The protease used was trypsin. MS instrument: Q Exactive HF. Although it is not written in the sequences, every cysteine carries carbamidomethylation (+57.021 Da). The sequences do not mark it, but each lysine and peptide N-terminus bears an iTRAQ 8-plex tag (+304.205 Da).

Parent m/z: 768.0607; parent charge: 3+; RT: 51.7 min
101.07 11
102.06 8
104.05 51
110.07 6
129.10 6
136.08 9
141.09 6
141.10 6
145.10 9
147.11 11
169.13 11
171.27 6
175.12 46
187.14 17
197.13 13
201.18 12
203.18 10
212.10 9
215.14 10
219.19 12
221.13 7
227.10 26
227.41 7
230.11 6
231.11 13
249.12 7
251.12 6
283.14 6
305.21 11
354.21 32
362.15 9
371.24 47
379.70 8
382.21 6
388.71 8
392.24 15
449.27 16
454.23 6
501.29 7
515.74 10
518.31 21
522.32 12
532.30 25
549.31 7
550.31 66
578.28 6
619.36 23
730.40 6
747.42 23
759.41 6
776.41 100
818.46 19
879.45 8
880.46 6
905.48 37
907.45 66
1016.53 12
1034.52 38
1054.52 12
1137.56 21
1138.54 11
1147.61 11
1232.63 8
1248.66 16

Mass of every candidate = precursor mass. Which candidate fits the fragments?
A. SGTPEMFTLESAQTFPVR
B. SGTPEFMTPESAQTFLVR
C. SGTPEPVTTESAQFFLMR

A.

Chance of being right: 99%
What each peak is: 175.12 [y1+], 371.24 [y3+], 518.31 [y4+], 619.36 [y5+], 747.42 [y6+], 818.46 [y7+], 905.48 [y8+], 1034.52 [y9+], 1147.61 [y10+], 1248.66 [y11+], 392.24 [b1+], 449.27 [b2+], 550.31 [b3+], 776.41 [b5+], 907.45 [b6+], 1054.52 [b7+], 354.21 [y3-NH3+], 501.29 [y4-NH3+], 730.40 [y6-NH3+], 1016.53 [y9-H2O+], 532.30 [b3-H2O+], 1137.56 [b8-H2O+], 522.32 [a3+], 169.13 [PV-CO internal], 187.14 [TL-CO internal], 197.13 [PV internal], 212.10 [QT-H2O internal], 215.14 [TL internal], 221.13 [FT-CO internal], 227.10 [PE internal], 230.11 [QT internal], 231.11 [FT-H2O internal], 249.12 [FT internal], 101.07 [Q immonium], 102.06 [E immonium], 104.05 [M immonium]